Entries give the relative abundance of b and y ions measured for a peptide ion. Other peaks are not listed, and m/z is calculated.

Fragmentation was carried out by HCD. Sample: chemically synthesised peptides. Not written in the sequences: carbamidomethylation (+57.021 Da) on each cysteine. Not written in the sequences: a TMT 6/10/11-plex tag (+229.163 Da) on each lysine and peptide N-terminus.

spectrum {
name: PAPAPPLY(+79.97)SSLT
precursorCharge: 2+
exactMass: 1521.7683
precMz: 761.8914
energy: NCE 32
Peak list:
1290.6333 3 (b(10)+)
1203.6012 2 (b(9)+)
1116.5692 5 (b(8)+)
957.4329 5 (y(8)+)
873.5396 14 (b(7)+)
663.4027 6 (b(5)+)
566.3500 100 (b(4)+)
398.2601 9 (b(2)+)
233.1496 4 (y(2)+)
120.0655 1 (y(1)+)
}

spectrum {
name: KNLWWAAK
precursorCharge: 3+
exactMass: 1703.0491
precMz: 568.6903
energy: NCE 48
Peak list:
1003.5927 2 (y(6)+)
1000.6344 5 (b(4)+)
890.5086 4 (y(5)+)
814.5551 11 (b(3)+)
704.4293 23 (y(4)+)
701.4710 28 (b(2)+)
593.8605 6 (b(5)++)
587.4281 17 (b(1)+)
559.3214 13 (y(7)++)
518.3500 59 (y(3)+)
500.8208 22 (b(4)++)
447.3128 57 (y(2)+)
407.7812 54 (b(3)++)
376.2757 53 (y(1)+)
351.2392 100 (b(2)++)
294.2177 27 (b(1)++)
}

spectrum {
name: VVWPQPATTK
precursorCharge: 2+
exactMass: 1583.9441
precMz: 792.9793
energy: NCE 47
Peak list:
971.5723 1 (y(7)+)
746.4610 14 (y(5)+)
649.4082 4 (y(4)+)
614.3864 6 (b(3)+)
578.3711 8 (y(3)+)
477.3234 10 (y(2)+)
428.3070 45 (b(2)+)
376.2757 16 (y(1)+)
329.2386 100 (b(1)+)
}

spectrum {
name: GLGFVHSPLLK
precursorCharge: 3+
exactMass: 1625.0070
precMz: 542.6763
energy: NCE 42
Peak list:
840.4929 3 (b(6)+)
786.5287 11 (y(5)+)
703.4340 64 (b(5)+)
699.4966 45 (y(4)+)
604.3656 100 (b(4)+)
602.4438 21 (y(3)+)
512.7925 3 (b(8)++)
489.3598 52 (y(2)+)
464.2661 10 (b(7)++)
457.2972 39 (b(3)+)
420.7501 12 (b(6)++)
400.2757 9 (b(2)+)
376.2757 55 (y(1)+)
350.2520 4 (y(4)++)
287.1917 5 (b(1)+)
}

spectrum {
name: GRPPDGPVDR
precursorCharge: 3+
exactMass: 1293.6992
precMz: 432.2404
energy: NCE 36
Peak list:
852.4210 12 (y(8)+)
755.3682 11 (y(7)+)
658.3155 11 (y(6)+)
560.8011 40 (b(9)++)
543.2885 81 (y(5)+)
503.2876 12 (b(8)++)
486.2671 17 (y(4)+)
453.7534 7 (b(7)++)
443.2928 3 (b(2)+)
426.7141 13 (y(8)++)
405.2270 29 (b(6)++)
389.2143 7 (y(3)+)
378.1878 3 (y(7)++)
376.7163 78 (b(5)++)
319.2028 3 (b(4)++)
290.1459 6 (y(2)+)
287.1917 3 (b(1)+)
243.6372 7 (y(4)++)
222.1500 8 (b(2)++)
175.1190 100 (y(1)+)
}

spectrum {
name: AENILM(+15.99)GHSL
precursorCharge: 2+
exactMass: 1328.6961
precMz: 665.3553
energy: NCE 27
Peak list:
1111.5768 1 (b(8)+)
974.5178 16 (b(7)+)
917.4964 16 (b(6)+)
900.4608 1 (y(8)+)
770.4610 21 (b(5)+)
673.3338 5 (y(6)+)
657.3769 17 (b(4)+)
599.8080 100 (b(9)++)
560.2497 10 (y(5)+)
556.2920 90 (b(8)++)
544.2928 3 (b(3)+)
430.2499 3 (b(2)+)
413.2143 15 (y(4)+)
356.1928 13 (y(3)+)
301.2073 2 (b(1)+)
219.1339 3 (y(2)+)
110.0706 11 (imm H)
}

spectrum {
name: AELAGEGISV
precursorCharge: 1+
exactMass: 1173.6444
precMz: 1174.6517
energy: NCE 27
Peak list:
1057.5728 33 (b(9)+)
970.5406 100 (b(8)+)
874.4517 2 (y(9)+)
857.4566 48 (b(7)+)
800.4351 70 (b(6)+)
745.4091 2 (y(8)+)
671.3926 22 (b(5)+)
632.3250 2 (y(7)+)
614.3711 63 (b(4)+)
561.2878 1 (y(6)+)
543.3340 40 (b(3)+)
430.2499 27 (b(2)+)
301.2073 10 (b(1)+)
}